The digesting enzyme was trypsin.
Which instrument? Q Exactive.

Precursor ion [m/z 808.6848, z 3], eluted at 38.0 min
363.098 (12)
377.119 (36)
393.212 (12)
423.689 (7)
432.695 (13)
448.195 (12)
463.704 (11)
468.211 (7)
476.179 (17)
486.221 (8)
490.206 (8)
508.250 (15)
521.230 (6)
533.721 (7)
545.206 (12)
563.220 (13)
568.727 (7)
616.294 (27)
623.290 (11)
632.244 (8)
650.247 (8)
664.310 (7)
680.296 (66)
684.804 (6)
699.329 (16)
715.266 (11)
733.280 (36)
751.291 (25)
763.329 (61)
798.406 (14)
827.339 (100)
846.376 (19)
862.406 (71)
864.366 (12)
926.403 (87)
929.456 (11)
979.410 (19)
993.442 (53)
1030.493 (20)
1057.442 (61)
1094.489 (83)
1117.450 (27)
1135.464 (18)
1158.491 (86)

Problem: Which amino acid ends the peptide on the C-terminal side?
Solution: Lysine, symbol K.

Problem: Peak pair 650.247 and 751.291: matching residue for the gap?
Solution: The spacing of 101.044 matches threonine (T), whose residue mass is 101.048.

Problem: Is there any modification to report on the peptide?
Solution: Yes. Reportable: carbamidomethylation on C1, oxidation on M16 and oxidation on M20.

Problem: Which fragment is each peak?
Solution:
b3: 363.098
y3: 393.212
y8^2+: 463.704
y4: 508.250
y6-64: 616.294
b6-18: 632.244
b6: 650.247
y6: 680.296
b7-18: 733.280
b7: 751.291
y7-64: 763.329
y7: 827.339
b8-18: 846.376
y8-64: 862.406
y8: 926.403
b9: 979.410
y9-64: 993.442
y9: 1057.442
y10-64: 1094.489
b11-18: 1135.464
y10: 1158.491

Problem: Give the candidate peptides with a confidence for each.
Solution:
1) C(+57.02)SDVSTTIDSSLTMVM(+15.99)GDDM(+15.99)VK - 98%